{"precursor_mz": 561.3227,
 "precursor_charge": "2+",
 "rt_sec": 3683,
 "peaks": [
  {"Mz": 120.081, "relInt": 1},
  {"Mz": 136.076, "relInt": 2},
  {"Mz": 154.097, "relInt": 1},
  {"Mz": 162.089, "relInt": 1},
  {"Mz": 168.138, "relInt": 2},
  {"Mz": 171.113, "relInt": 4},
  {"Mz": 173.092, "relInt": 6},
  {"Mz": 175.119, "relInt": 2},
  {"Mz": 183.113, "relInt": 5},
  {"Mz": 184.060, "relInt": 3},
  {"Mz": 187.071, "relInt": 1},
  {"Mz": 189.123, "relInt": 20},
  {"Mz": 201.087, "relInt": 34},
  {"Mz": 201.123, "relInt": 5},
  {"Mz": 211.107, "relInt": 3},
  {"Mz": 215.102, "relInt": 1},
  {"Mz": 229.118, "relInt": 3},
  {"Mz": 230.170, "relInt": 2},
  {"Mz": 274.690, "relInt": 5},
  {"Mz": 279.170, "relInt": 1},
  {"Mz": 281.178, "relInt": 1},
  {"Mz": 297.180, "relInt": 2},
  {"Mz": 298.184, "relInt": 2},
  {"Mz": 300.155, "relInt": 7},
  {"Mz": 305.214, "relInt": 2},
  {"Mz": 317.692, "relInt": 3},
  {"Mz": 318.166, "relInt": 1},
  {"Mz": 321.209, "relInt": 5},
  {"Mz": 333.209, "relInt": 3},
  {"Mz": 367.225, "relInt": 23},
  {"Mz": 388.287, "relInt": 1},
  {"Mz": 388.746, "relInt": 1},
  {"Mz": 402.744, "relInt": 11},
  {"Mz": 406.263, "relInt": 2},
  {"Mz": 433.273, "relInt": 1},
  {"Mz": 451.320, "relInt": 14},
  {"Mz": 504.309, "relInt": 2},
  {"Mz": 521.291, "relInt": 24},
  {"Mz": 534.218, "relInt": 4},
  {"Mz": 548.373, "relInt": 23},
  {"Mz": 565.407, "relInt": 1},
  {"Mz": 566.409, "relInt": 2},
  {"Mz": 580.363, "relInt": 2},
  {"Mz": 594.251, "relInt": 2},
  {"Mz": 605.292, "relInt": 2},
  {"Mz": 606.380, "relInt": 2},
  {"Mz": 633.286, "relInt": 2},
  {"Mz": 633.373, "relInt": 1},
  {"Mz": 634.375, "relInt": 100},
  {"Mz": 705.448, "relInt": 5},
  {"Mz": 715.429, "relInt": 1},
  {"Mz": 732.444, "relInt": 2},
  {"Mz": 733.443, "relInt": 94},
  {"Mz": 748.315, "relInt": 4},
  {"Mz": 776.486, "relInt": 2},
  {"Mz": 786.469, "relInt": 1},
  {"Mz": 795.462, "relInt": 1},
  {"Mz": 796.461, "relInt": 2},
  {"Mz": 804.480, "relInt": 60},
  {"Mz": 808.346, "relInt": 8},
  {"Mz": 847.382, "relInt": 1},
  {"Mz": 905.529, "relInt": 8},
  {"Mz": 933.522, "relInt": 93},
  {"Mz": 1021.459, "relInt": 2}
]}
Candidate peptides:
1. [TMTpro]-TDLVAEVA (high, 99%)
Mods: a TMTpro tag on the N-terminus
Monoisotopic mass: 1120.6300 Da
Explained intensity: 75%
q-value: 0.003
Protein's organism: Mus musculus
Cleavage: one end was not made by the enzyme
Order taken from the database: V7-A8
Ion assignments: 189.123 y2 +VA | 318.166 y3 +E | 406.263 b1 +[TMTpro]-T | 521.291 b2 +D | 634.375 b3 +L | 733.443 b4 +V | 804.480 b5 +A | 933.522 b6 +E | 171.113 y2-H2O | 300.155 y3-H2O | 715.429 b4-H2O | 786.469 b5-H2O | 606.380 a3 | 705.448 a4 | 776.486 a5 | 905.529 a6 | 173.092 internal AE-CO | 201.087 internal AE | 201.123 internal DL-CO | 229.118 internal DL | 305.214 tag ion

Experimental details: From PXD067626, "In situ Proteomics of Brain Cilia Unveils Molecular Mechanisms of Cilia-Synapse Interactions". Sample organism: Mus musculus. Recorded for this sample: extract: streptavidin-enriched biotinylated proteins; fraction: fraction 2. Digestion of the proteins employed trypsin. Fragmentation | HCD.